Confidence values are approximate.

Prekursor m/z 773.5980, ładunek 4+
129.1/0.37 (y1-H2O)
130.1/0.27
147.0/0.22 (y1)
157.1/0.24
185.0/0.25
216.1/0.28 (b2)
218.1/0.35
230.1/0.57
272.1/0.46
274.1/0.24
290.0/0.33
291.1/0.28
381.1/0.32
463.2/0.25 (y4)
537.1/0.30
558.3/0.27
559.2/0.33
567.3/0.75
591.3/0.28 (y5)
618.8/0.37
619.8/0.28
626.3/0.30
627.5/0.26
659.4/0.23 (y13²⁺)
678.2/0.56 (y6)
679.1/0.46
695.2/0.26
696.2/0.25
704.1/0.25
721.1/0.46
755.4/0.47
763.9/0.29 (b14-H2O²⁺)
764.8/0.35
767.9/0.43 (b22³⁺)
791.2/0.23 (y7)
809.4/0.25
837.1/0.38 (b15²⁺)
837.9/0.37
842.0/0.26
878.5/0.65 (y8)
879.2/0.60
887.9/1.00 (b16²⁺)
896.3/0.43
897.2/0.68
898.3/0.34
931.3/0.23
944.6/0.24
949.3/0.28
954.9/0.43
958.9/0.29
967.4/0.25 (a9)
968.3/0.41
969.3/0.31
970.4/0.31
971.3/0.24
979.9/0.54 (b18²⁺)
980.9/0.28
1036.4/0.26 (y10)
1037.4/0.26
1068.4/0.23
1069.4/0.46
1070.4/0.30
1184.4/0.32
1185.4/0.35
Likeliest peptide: SQSSSDHEHIEYSGETPSPSASLSQSQTK
P(correct): 90%
Modified residues: none; Chemical formula: C126H195N37O54; Precursor mass error: -0.7 ppm; Source protein: FI19405p1 (GATAd, Q9VKZ0); Residues: 157-185; Protein's organism: Drosophila melanogaster

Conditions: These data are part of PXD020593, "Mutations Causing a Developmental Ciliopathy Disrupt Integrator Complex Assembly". Species listed for the study: Drosophila melanogaster and Homo sapiens. Recorded for this sample: strain: S2. The peptides result from digestion with trypsin. Mass spectrometer used: Orbitrap Fusion. Fragment tolerance: 0.5 m/z.